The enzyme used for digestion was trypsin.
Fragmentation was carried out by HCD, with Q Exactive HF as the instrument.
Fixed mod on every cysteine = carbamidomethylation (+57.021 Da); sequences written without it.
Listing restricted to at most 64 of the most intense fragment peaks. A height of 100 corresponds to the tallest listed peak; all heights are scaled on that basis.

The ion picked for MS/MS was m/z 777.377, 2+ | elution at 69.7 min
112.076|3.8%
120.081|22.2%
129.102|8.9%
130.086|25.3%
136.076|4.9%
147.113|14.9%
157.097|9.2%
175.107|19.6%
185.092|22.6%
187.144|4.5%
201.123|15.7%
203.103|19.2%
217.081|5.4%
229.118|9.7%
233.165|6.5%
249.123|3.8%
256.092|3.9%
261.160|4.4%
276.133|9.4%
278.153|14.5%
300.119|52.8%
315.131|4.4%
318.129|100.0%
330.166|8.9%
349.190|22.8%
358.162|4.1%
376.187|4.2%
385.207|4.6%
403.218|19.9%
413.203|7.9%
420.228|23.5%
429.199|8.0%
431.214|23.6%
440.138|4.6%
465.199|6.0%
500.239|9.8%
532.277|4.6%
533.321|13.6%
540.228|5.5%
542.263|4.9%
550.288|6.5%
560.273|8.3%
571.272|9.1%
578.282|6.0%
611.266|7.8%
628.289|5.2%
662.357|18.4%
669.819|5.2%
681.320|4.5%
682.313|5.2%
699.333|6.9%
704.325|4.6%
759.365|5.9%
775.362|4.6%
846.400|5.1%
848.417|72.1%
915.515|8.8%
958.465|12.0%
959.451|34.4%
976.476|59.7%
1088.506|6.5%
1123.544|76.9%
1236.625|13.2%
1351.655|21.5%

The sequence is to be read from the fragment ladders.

The precursor at m/z 777.377 with charge 2+ has a neutral mass of 1552.739 Da.

Take water plus a proton (19.018) as the start and read the y series from the C-terminus:
y1 147.113: +128.095 = K
y2 278.153: +131.040 = M
y3 349.190: +71.037 = A
y4 420.228: +71.038 = A
y6 662.357: +242.129 = perhaps E + L/I, or K + N (order unknown)
y(n) 848.417: +186.060 = perhaps W, or A + D, or E + G (order unknown)
y(n) 976.476: +128.059 = Q
y(n) 1123.544: +147.068 = F
y(n) 1236.625: +113.081 = L/I
y(n) 1351.655: +115.030 = D
Remainder from the last y ion to MH+: 202.09 = perhaps A + M, or T + T (order unknown)

b series, read from the N-terminus, starting from a proton (1.007):
b2 203.103: +202.096 = perhaps A + M, or T + T (order unknown)
b3 318.129: +115.026 = D
b4 431.214: +113.085 = L/I
b5 578.282: +147.068 = F

These singly charged ions give only part of the sequence: (202.096 Da)DLFQ(186.060 Da)(242.129 Da)AAMK. Each L may be isoleucine.

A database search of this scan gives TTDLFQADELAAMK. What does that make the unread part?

Gap 202.096 -> TT (202.095)
Gap 186.060 -> AD (186.064)
Gap 242.129 -> EL (242.127)
The peptide's calculated mass is 1552.744 Da.

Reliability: 99%
Annotated peaks:
147.113,y1
278.153,y2
349.190,y3
420.228,y4
662.357,y6
848.417,y8
976.476,y9
1123.544,y10
1236.625,y11
1351.655,y12
203.103,b2
318.129,b3
431.214,b4
578.282,b5
129.102,y1-H2O
130.086,y1-NH3
958.465,y9-H2O
959.451,y9-NH3
185.092,b2-H2O
300.119,b3-H2O
413.203,b4-H2O
560.273,b5-H2O
759.365,b7-H2O
175.107,a2
403.218,a4
550.288,a5
201.123,internal DL-CO
217.081,internal TD
229.118,internal DL
233.165,internal LF-CO
261.160,internal LF
276.133,internal FQ
315.131,internal QAD
330.166,internal TDL
358.162,internal DEL
376.187,internal DLF
385.207,internal ELAA
429.199,internal ADEL
120.081,F immonium